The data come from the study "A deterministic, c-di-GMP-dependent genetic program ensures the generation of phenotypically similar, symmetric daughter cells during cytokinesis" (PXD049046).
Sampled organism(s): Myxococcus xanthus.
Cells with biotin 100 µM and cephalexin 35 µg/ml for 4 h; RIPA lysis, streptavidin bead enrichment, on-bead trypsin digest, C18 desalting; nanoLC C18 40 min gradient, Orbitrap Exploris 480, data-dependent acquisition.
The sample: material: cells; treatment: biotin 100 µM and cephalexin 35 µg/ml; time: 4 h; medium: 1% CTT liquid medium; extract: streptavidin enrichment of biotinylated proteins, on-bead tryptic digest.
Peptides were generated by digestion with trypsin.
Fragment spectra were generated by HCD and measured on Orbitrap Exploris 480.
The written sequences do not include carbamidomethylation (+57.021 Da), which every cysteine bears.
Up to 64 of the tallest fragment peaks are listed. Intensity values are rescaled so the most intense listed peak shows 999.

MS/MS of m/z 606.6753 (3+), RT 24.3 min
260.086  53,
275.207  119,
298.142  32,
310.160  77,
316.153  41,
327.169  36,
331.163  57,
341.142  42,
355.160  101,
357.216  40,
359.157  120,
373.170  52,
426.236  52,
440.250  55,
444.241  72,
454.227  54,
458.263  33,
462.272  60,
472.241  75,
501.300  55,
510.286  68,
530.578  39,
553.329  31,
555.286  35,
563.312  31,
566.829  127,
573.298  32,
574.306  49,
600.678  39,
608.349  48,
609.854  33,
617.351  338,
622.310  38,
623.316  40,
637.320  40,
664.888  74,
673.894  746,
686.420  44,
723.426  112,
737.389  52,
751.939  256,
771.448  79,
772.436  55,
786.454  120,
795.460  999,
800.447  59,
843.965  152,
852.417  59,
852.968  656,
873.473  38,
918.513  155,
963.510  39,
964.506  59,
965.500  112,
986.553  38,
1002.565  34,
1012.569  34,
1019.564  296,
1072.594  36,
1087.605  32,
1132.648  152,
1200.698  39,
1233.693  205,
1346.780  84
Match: LDSGVLTLTFNRPEKK
Reliability: secure, 99%
PTMs: none
Elemental formula: C81H136N22O25
Precursor mass error: -0.3 ppm
Intensity explained: 77%
Bonds covered: 12 of 15
Neutral mass: 1817.004 Da
Residues the ladder does not order: N11-R12, P13-E14
Fragment ions:
260.086  53 internal DSG,
275.207  119 y(2),
298.142  32 b(3)-H2O,
310.160  77 unknown,
316.153  41 b(3),
327.169  36 unknown,
331.163  57 unknown,
341.142  42 unknown,
355.160  101 b(4)-H2O,
357.216  40 internal SGVL,
359.157  120 internal DSGV,
373.170  52 b(4),
426.236  52 unknown,
440.250  55 unknown,
444.241  72 unknown,
454.227  54 b(5)-H2O,
458.263  33 unknown,
462.272  60 unknown,
472.241  75 b(5),
501.300  55 y(4),
510.286  68 y(8)²⁺,
530.578  39 unknown,
553.329  31 unknown,
555.286  35 unknown,
563.312  31 unknown,
566.829  127 y(9)²⁺,
573.298  32 unknown,
574.306  49 unknown,
600.678  39 p-H2O³⁺,
608.349  48 y(10)-H2O²⁺,
609.854  33 unknown,
617.351  338 y(10)²⁺,
622.310  38 unknown,
623.316  40 unknown,
637.320  40 unknown,
664.888  74 y(11)-H2O²⁺,
673.894  746 y(11)²⁺,
686.420  44 unknown,
723.426  112 y(12)²⁺,
737.389  52 unknown,
751.939  256 y(13)²⁺,
771.448  79 y(6),
772.436  55 unknown,
786.454  120 y(14)-H2O²⁺,
795.460  999 y(14)²⁺,
800.447  59 unknown,
843.965  152 y(15)-H2O²⁺,
852.417  59 unknown,
852.968  656 y(15)²⁺,
873.473  38 unknown,
918.513  155 y(7),
963.510  39 unknown,
964.506  59 unknown,
965.500  112 unknown,
986.553  38 unknown,
1002.565  34 unknown,
1012.569  34 unknown,
1019.564  296 y(8),
1072.594  36 unknown,
1087.605  32 unknown,
1132.648  152 y(9),
1200.698  39 unknown,
1233.693  205 y(10),
1346.780  84 y(11)